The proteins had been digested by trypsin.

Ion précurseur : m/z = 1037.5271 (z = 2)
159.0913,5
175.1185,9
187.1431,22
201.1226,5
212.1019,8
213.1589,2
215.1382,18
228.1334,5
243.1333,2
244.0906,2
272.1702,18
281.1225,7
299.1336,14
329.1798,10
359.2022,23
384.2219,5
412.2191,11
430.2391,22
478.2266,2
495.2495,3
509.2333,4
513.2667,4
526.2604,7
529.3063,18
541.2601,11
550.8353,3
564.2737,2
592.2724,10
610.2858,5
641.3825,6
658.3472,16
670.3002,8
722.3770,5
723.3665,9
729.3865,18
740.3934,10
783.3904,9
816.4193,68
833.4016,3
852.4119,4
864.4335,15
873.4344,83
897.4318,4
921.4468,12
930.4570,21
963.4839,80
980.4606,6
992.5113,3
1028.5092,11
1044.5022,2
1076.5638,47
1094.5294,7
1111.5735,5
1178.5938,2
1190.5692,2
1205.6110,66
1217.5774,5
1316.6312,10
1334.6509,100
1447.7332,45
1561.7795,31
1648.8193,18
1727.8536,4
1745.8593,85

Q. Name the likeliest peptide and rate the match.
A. TLNPSNLEELFSAEVASPR (confidence 0.99)

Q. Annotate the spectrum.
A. 175.1185 = y1 | 187.1431 = a2 | 212.1019 = internal NP | 215.1382 = b2 | 228.1334 = internal LN | 243.1333 = internal LE | 272.1702 = y2 | 281.1225 = internal NPS-H2O | 299.1336 = internal NPS | 329.1798 = b3 | 359.2022 = y3 | 412.2191 = internal LNPS | 430.2391 = y4 | 495.2495 = b5-H2O | 513.2667 = b5 | 529.3063 = y5 | 541.2601 = internal PSNLE | 610.2858 = b6-NH3 | 658.3472 = y6 | 670.3002 = internal PSNLEE | 722.3770 = b7-H2O | 723.3665 = b7-NH3 | 729.3865 = y7 | 740.3934 = b7 | 816.4193 = y8 | 852.4119 = b8-NH3 | 864.4335 = y16-H2O^2 | 873.4344 = y16^2 | 921.4468 = y17-H2O^2 | 930.4570 = y17^2 | 963.4839 = y9 | 980.4606 = b9-H2O | 1028.5092 = precursor-H2O^2 | 1076.5638 = y10 | 1094.5294 = b10-NH3 | 1205.6110 = y11 | 1316.6312 = y12-H2O | 1334.6509 = y12 | 1447.7332 = y13 | 1561.7795 = y14 | 1648.8193 = y15 | 1727.8536 = y16-H2O | 1745.8593 = y16